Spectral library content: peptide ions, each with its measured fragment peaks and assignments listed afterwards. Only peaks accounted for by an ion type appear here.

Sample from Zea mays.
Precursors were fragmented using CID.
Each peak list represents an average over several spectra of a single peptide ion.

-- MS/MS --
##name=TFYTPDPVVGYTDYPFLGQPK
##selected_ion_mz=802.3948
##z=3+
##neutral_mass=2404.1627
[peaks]
249.120 [15] [b2] 393.723 [18] [y7^2+] 409.200 [14] [internal PDPV] 429.237 [25] [y4] 513.224 [31] [b4]
542.322 [14] [y5] 689.388 [27] [y6] 693.332 [8] [y12^2+] 725.304 [31] [b6] 742.865 [12] [y13^2+]
786.437 [100] [y7] 822.350 [13] [b7] 921.422 [30] [b8] 946.970 [14] [y17^2+] 949.500 [15] [y8]
988.974 [12] [y18-NH3^2+] 1020.487 [16] [b9] 1064.524 [29] [y9] 1077.516 [16] [b10] 1078.512 [18] [b10 isotope]
1079.518 [24] [b10 2nd isotope] 1165.575 [25] [y10] 1166.578 [27] [y10 isotope]
Match confidence: very strong, 99%

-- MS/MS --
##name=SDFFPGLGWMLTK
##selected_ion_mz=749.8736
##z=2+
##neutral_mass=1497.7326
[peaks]
350.129 [42] [b3] 469.201 [14] [a4] 492.275 [5] [y4] 497.195 [10] [b4] 501.771 [19] [y9^2+]
575.302 [9] [y10^2+] 594.248 [4] [b5] 642.304 [6] [internal PGLGWM] 678.357 [4] [y5] 735.374 [20] [y6]
764.352 [7] [b7] 848.455 [5] [y7] 905.480 [19] [y8] 984.514 [4] [y9-H2O] 1002.530 [100] [y9]
1149.599 [8] [y10]
Match confidence: very strong, 99%

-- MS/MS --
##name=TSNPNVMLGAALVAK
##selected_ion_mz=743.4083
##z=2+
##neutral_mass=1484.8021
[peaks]
303.127 [7] [b3] 311.168 [9] [internal PNV] 400.176 [11] [b4] 501.329 [10] [y5] 514.223 [9] [b5]
592.336 [100] [y12^2+] 596.255 [11] [b6-NH3] 613.284 [25] [b6] 629.389 [60] [y7] 640.846 [11] [y13-NH3^2+]
641.345 [12] [y13-NH3^2+ isotope] 649.361 [20] [y13^2+] 649.860 [24] [y13^2+ isotope] 734.881 [18] [prec-NH3^2+] 735.379 [19] [prec-NH3^2+ isotope]
840.384 [9] [b8-NH3] 856.474 [6] [y9-NH3] 873.511 [96] [y9] 914.420 [7] [b9] 972.570 [18] [y10]
1086.624 [8] [y11] 1183.667 [40] [y12]
Match confidence: very strong, 99%

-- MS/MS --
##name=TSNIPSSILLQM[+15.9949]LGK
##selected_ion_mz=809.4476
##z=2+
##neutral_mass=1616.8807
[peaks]
303.125 [52] [b3] 388.213 [52] [a4] 416.207 [56] [b4] 592.298 [10] [y5] 601.836 [15] [y11^2+]
658.381 [7] [y12^2+] 705.387 [10] [y6] 715.398 [5] [y13^2+] 800.400 [7] [b8] 800.917 [10] [prec-NH3^2+]
818.473 [22] [y7] 1105.610 [5] [y10] 1202.668 [100] [y11]
Match confidence: very strong, 99%

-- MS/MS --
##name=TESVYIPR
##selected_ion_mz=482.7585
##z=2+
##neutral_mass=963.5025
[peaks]
203.100 [9] [a2] 231.093 [17] [b2] 272.164 [21] [y2] 300.121 [11] [b3-H2O] 385.246 [8] [y3]
548.314 [29] [y4] 580.259 [4] [b5] 647.385 [14] [y5] 734.408 [100] [y6] 845.424 [5] [y7-H2O]
863.449 [10] [y7]
Match confidence: very strong, 99%

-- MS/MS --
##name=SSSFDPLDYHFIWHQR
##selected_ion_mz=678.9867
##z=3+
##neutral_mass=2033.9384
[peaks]
350.132 [9] [internal SFD] 440.232 [13] [y3] 506.175 [5] [b5-H2O] 524.190 [15] [b5] 593.793 [17] [y8^2+]
626.302 [16] [y4] 707.843 [6] [y10^2+] 739.385 [14] [y5] 747.868 [3] [y11-NH3^2+] 756.369 [100] [y11^2+]
813.885 [41] [y12^2+] 886.455 [12] [y6] 887.421 [30] [y13^2+] 930.931 [51] [b15^2+] 1023.515 [3] [y7]
1186.589 [4] [y8]
Match confidence: very strong, 99%